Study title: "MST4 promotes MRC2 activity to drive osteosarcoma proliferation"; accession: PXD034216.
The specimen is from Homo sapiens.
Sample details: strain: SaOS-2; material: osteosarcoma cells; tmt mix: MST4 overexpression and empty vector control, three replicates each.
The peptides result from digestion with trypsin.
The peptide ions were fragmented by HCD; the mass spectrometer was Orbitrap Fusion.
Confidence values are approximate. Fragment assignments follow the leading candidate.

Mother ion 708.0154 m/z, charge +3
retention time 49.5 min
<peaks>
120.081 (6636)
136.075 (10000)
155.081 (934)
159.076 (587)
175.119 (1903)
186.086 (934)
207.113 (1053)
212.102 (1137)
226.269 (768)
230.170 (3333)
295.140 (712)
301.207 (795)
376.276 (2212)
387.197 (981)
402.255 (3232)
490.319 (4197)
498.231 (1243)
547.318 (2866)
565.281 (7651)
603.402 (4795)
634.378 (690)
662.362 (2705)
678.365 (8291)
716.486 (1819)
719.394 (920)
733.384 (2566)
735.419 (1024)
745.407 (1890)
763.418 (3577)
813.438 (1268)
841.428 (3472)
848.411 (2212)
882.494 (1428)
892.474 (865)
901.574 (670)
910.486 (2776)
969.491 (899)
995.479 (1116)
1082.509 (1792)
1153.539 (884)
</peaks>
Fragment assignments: y1 = 175.119, y5 = 547.318, y7 = 733.384, y8 = 848.411, y9 = 995.479, y10 = 1082.509, y11 = 1153.539, b3 = 565.281, b4 = 678.365, b5 = 841.428, b6 = 969.491, a5 = 813.438, int(AS) = 159.076, F immonium = 120.081, Y immonium = 136.075, cleaved tag = 230.170
Ranking: {"[TMT6plex]-YGDLYQASFDADSATLR": "very high"}
Cleavages seen: 10 of 16; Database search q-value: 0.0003; Protein: Integrator complex subunit 7 (INTS7, Q9NVH2); Residues: 685-701; Taxon: Homo sapiens